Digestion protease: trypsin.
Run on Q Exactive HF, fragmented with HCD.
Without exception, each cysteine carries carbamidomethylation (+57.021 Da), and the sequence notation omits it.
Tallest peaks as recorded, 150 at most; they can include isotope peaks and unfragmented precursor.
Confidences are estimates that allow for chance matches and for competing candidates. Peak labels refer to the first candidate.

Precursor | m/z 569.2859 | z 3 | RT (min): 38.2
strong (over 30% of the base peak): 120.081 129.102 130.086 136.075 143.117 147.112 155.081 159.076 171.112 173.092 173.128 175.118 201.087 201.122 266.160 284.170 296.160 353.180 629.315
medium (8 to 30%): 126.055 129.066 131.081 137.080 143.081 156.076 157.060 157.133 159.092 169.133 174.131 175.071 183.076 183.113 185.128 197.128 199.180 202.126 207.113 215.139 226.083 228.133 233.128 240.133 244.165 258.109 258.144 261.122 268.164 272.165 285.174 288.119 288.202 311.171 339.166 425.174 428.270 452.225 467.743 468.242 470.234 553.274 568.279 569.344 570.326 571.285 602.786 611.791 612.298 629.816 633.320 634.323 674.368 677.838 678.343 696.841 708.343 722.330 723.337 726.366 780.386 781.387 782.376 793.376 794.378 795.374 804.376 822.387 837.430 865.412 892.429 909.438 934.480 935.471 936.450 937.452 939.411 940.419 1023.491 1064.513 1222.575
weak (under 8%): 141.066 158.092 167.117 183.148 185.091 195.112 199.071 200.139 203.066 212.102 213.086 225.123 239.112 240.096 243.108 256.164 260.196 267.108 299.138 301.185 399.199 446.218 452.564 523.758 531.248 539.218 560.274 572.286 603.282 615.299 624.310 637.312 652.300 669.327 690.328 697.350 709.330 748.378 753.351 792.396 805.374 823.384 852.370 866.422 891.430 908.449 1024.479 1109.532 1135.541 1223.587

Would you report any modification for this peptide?
The answer is no.

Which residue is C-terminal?
Residue: lysine (K).

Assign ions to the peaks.
y1: 147.112
y2: 284.170
y3: 399.199
y4: 470.234
y5: 571.285
y6: 708.343
y7: 822.387
y8: 935.471
y9: 1064.513
y10: 1135.541
y11: 1222.575
y11²⁺: 611.791
y13²⁺: 696.841
b2: 201.087
b15²⁺: 780.386
y1-H2O: 129.102
y1-NH3: 130.086
y2-H2O: 266.160
y4-H2O: 452.225
y5-H2O: 553.274
y6-H2O: 690.328
y7-H2O: 804.376
y9-H2O²⁺: 523.758
y11-H2O²⁺: 602.786
b2-H2O: 183.076
b3-H2O: 296.160
b4-H2O: 353.180
a2: 173.092
GLS-H2O internal: 240.133
GLS internal: 258.144
SAE internal: 288.119
y2 M+1: 285.174
y5 M+1: 572.286
y11-H2O²⁺ M+1: 603.282
y11²⁺ M+1: 612.298
y7-H2O M+1: 805.374
y7 M+1: 823.384
y11 M+1: 1223.587

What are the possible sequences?
EALGLSAELNHTADHK (prob. 0.99)

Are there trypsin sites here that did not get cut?
No missed sites.

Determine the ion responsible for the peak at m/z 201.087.
m/z 201.087 represents b2, namely the first 2 residues (EA), charge 1+.